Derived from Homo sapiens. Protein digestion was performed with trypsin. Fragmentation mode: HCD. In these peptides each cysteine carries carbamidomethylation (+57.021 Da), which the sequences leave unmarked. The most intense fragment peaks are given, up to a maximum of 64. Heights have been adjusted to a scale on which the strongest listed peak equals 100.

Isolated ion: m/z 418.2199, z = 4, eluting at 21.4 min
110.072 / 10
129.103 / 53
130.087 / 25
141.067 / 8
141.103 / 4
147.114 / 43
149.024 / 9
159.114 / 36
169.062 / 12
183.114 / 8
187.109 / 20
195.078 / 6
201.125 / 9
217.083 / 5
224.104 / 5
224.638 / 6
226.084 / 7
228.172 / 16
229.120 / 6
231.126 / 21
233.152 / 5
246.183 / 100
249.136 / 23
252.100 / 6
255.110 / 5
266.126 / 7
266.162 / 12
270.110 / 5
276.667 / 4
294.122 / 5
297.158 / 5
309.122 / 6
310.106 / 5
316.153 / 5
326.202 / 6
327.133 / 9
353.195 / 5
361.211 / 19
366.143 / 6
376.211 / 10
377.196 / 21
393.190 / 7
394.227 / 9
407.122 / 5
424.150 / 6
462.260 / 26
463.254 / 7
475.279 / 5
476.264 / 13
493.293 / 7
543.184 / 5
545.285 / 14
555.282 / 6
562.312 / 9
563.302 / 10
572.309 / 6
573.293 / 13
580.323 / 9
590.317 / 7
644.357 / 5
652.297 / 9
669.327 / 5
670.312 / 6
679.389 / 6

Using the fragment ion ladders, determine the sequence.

Precursor m/z 418.2199 at 4+ works out to 1668.850 Da neutral mass.

y ions: C-terminus first, starting mass water plus a proton (19.018):
y1 147.114: +128.096 = K
y2 246.183: +99.069 = V
y3 361.211: +115.028 = D
y4 462.260: +101.049 = T
y5 590.317: +128.057 = Q
The last y ion falls 1079.54 short of MH+, which corresponds to a stretch that the mass alone does not identify

b ladder from the N-terminus, baseline proton = 1.007:
b2 266.162: +265.155 = maybe H + K; order not shown
b3 394.227: +128.065 = Q
b4 493.293: +99.066 = V
b5 580.323: +87.030 = S
b6 679.389: +99.066 = V

Across the two ladders, b 679.389 to the complement of y 590.317: 401.16 = a stretch that the mass alone does not identify

The steps fix [265.155 Da]QVSV[401.16 Da]QTDVK, where a mass stands for residues that they leave open.

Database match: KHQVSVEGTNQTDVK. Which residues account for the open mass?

265.155 = KH (calculated 265.154)
401.16 = EGTN (calculated 401.155)
Its calculated mass is 1668.843 Da, and the precursor gives 1668.850.

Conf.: 99%
Peak identities:
  110.072 imm(H)
  129.103 y_1-H2O+
  130.087 y_1-NH3+
  147.114 y_1+
  159.114 int(VS-CO)
  187.109 int(VS)
  201.125 int(VE-CO)
  217.083 int(TD)
  228.172 y_2-H2O+
  229.120 int(VE)
  246.183 y_2+
  249.136 b_2-NH3+
  266.126 int(HQ)
  266.162 b_2+
  316.153 int(SVE)
  361.211 y_3+
  376.211 b_3-H2O+
  377.196 b_3-NH3+
  394.227 b_3+
  462.260 y_4+
  475.279 b_4-H2O+
  476.264 b_4-NH3+
  493.293 b_4+
  562.312 b_5-H2O+
  563.302 b_5-NH3+
  572.309 y_5-H2O+
  573.293 y_5-NH3+
  580.323 b_5+
  590.317 y_5+
  679.389 b_6+